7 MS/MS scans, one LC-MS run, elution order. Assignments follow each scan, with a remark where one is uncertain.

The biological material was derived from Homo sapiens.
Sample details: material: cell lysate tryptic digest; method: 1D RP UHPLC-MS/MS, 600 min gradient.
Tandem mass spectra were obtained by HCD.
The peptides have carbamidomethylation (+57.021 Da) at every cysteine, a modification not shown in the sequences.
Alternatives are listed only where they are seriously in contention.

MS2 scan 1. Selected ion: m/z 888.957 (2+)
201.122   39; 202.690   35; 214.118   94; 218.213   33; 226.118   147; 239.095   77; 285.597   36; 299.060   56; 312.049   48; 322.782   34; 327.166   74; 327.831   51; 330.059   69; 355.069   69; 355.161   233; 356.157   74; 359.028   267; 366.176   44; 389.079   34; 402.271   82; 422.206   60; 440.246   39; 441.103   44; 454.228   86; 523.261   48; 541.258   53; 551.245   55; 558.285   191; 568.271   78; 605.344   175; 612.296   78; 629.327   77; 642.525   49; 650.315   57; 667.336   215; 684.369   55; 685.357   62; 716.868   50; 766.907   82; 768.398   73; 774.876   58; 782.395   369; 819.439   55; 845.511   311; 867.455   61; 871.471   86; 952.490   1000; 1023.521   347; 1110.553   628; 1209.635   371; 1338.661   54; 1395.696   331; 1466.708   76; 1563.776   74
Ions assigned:
- 605.344: y5
- 768.398: y6
- 952.490: y8
- 1023.521: y9
- 1110.553: y10
- 1209.635: y11
- 1338.661: y12
- 1395.696: y13
- 1466.708: y14
- 1563.776: y15
- 782.395: y15++
- 214.118: b2
- 568.271: b6
- 667.336: b7
- 422.206: b5-NH3
- 551.245: b6-NH3
- 650.315: b7-NH3
- 226.118: internal-PAG
- 355.161: internal-PAGE
- 454.228: internal-PAGEV
- 541.258: internal-PAGEVS
Ranking:
#1 VNPAGEVSAPSYPGYLR 99%
Monoisotopic mass: 1775.8842 Da; Protein: Spartin (SPART, Q8N0X7)

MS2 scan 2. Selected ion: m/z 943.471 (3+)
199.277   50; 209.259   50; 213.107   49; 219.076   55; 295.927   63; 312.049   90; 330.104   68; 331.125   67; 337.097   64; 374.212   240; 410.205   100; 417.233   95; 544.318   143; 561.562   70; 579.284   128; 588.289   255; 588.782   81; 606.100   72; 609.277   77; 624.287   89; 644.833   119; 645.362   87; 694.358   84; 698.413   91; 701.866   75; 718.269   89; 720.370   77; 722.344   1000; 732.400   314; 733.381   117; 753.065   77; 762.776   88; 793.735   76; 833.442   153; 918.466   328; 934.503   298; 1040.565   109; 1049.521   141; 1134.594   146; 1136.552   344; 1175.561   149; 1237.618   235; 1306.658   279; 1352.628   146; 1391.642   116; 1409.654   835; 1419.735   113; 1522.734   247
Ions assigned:
- 374.212: y3
- 544.318: y5
- 645.362: y6
- 732.400: y7
- 833.442: y8
- 417.233: y8++
- 934.503: y9
- 1049.521: y10
- 1136.552: y11
- 1237.618: y12
- 1352.628: y13
- 1409.654: y14
- 1522.734: y15
- 722.344: b6
- 410.205: b7++
- 918.466: b8
- 1306.658: b12
- 1419.735: b13
- 1391.642: y14-H2O
- 1175.561: b11-H2O
- 588.289: b11-H2O++
- 588.782: b11-NH3++
- 644.833: b12-H2O++
- 701.866: b13-NH3++
Ranking:
#1 SRYDSIPVSTSLLGDTSDTTSTGLAQR 99%
Monoisotopic mass: 2827.3836 Da; Protein: Proteasome assembly chaperone 4 (PSMG4, Q5JS54)

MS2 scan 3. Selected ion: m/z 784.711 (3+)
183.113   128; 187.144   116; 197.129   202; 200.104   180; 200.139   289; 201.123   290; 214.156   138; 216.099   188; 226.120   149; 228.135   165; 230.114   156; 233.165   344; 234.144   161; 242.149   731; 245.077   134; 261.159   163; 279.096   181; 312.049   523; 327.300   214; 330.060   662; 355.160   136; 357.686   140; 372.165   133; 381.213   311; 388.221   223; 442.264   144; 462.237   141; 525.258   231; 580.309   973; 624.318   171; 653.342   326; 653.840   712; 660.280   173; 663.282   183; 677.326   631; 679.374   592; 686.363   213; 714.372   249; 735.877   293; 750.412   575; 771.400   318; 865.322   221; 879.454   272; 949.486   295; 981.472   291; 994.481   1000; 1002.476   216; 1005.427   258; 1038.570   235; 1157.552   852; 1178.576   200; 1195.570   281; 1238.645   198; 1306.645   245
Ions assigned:
- 234.144: y2
- 381.213: y3
- 580.309: y5
- 679.374: y6
- 750.412: y7
- 879.454: y8
- 994.481: y9
- 1157.552: y10
- 242.149: b2
- 1195.570: b11
- 214.156: a2
Ranking:
#1 QLGLAYGYNSQYDEAVAQFSK 90%
Monoisotopic mass: 2351.1070 Da; Protein: Nuclear autoantigenic sperm protein (NASP, P49321)

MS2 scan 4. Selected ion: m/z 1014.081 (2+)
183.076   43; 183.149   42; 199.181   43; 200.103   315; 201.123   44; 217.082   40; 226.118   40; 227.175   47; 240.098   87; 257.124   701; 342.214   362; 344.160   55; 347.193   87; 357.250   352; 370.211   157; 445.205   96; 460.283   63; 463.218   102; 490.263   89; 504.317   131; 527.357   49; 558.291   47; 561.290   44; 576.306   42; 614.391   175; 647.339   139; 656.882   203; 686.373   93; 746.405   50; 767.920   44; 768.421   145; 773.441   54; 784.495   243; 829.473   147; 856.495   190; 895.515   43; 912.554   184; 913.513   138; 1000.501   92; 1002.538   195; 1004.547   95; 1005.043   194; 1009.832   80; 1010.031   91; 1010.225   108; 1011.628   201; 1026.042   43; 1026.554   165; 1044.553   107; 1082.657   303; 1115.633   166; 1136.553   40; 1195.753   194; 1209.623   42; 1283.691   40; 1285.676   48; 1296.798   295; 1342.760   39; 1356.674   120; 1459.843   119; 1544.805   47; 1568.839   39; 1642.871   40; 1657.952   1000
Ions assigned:
- 357.250: y3
- 527.357: y5
- 614.391: y6
- 784.495: y8
- 912.554: y9
- 1011.628: y10
- 1082.657: y11
- 1195.753: y12
- 1296.798: y13
- 1459.843: y14
- 1657.952: y16
- 829.473: y16++
- 200.103: b2
- 257.124: b3
- 370.211: b4
- 895.515: y9-NH3
- 183.076: b2-NH3
- 240.098: b3-NH3
- 342.214: a4
- 201.123: internal-IS
- 463.218: internal-PTYT
- 576.306: internal-PTYTL
- 647.339: internal-PTYTLA
Ranking:
#1 AQGLPTYTLAVQGISGLPLK 99%
Monoisotopic mass: 2026.1463 Da; Protein: Pre-rRNA-processing protein TSR1 homolog (TSR1, Q2NL82)

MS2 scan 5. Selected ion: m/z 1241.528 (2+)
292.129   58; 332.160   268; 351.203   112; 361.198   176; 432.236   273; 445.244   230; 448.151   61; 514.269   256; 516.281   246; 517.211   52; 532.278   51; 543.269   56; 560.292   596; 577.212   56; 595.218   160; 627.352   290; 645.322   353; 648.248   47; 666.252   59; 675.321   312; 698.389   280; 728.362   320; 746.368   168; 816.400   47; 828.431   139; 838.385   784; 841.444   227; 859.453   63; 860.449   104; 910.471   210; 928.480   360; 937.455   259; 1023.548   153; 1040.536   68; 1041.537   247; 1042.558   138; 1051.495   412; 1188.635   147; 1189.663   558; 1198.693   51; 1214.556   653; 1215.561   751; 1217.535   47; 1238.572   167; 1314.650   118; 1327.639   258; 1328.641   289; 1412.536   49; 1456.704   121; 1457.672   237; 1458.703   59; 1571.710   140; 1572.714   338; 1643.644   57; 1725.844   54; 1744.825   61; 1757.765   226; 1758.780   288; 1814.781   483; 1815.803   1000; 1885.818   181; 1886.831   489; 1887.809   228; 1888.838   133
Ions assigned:
- 361.198: y2
- 432.236: y3
- 560.292: y4
- 675.321: y5
- 838.385: y6
- 937.455: y7
- 1051.495: y8
- 1214.556: y9
- 1327.639: y10
- 1571.710: y12
- 1757.765: y14
- 1814.781: y15
- 1885.818: y16
- 543.269: y4-NH3
- 292.129: internal-SGF
- 1215.561: y9 iso1
- 1328.641: y10 iso1
- 1758.780: y14 iso1
Ranking:
#1 [Carbamyl]-M[Oxidation]DSGFAGGEDEIYNVYDQAWR 99%
Monoisotopic mass: 2481.0179 Da; Protein: SNW domain-containing protein 1 (SNW1, Q13573)

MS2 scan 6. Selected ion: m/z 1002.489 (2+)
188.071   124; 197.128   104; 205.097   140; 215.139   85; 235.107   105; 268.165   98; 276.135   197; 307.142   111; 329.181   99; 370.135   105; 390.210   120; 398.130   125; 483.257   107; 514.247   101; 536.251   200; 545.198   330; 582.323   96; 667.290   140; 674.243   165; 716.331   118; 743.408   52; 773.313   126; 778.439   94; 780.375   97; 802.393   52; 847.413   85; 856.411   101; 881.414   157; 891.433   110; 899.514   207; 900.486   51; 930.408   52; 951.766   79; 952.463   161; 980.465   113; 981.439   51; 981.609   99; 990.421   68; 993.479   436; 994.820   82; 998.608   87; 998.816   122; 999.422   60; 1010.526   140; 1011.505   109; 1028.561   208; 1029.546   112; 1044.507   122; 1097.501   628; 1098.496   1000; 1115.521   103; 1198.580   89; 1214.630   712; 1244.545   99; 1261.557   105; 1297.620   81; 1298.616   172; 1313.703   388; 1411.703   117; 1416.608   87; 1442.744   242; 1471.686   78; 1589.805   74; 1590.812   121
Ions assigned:
- 205.097: y1
- 276.135: y2
- 743.408: y7
- 899.514: y8
- 1028.561: y9
- 1214.630: y10
- 1313.703: y11
- 1442.744: y12
- 1589.805: y13
- 1261.557: b10
- 1471.686: b12
- 398.130: b4-NH3
- 545.198: b5-NH3
- 674.243: b6-NH3
- 773.313: b7-NH3
- 1244.545: b10-NH3
- 856.411: b15-NH3++
- 891.433: b16-H2O++
- 993.479: p-H2O++
- 329.181: internal-SGLA
- 1590.812: y13 iso1
Ranking:
#1 QGDNFEVWERPLSGLAW 99%
Monoisotopic mass: 2002.9537 Da; Protein: Alpha-galactosidase A (GLA, P06280)

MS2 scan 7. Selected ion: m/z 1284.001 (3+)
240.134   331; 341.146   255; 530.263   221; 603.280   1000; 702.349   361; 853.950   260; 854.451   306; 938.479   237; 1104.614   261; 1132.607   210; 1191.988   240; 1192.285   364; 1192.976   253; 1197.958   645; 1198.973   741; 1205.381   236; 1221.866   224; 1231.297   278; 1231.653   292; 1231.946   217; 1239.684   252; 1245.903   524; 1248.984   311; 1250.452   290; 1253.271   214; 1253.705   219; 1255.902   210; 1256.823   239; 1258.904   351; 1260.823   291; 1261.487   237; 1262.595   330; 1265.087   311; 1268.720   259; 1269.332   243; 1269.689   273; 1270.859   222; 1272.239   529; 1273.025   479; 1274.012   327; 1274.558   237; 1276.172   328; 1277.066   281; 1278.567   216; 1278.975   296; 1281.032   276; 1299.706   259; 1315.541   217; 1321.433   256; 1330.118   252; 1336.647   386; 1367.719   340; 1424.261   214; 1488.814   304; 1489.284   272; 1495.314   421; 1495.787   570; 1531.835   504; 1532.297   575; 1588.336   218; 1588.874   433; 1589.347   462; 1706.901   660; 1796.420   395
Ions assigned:
- 603.280: y5
- 702.349: y6
- 938.479: y8
- 1706.901: y15
- 853.950: y15++
- 1132.607: y21++
- 1367.719: y25++
- 1424.261: y26++
- 1532.297: y28++
- 240.134: b3-H2O
- 341.146: internal-PDQ
- 530.263: internal-PDGFL
- 854.451: y15++ iso1
Ranking:
#1 ASVPDGFLSELTQQLAQ[Deamidated]ATGKPPQYIAVHVVPDQLM 30%
#2 ASVPDGFLSELTQ[Deamidated]QLAQATGKPPQYIAVHVVPDQLM 15%
#3 ASVPDGFLSELTQQ[Deamidated]LAQATGKPPQYIAVHVVPDQLM 15%
#4 something unlisted 40%